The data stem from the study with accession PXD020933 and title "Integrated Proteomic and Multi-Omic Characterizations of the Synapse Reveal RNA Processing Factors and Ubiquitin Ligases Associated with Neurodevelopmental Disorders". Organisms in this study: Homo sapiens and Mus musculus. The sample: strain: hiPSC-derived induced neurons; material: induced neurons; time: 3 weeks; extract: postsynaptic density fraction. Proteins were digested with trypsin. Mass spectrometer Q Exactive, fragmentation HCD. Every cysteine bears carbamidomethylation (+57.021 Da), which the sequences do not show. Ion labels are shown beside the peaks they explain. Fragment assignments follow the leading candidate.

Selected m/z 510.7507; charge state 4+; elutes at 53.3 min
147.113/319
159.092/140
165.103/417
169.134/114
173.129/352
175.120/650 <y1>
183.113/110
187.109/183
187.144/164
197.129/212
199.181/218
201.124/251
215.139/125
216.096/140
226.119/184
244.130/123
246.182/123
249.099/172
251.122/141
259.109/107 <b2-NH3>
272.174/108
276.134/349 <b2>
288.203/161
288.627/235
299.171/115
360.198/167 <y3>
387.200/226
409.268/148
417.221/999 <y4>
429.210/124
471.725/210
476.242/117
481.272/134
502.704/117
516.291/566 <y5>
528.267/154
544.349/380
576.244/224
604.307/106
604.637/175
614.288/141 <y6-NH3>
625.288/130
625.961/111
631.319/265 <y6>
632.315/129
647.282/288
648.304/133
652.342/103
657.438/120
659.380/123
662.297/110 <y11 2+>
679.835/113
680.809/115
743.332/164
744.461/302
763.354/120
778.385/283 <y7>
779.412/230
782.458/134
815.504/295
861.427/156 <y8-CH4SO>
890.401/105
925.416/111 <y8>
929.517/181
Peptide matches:
* FQVDKVNFHM[Oxidation]FDVGGQR - high, 99%
Mods: oxidation on M10; Elemental formula: C91H134N26O26S; Precursor mass error: +2.6 ppm; Matched intensity: 30%; Backbone bonds with an ion: 9 of 16; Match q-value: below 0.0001; Residues whose order the peaks leave open: F1-Q2, V3-V6, N7-H9, G15-Q16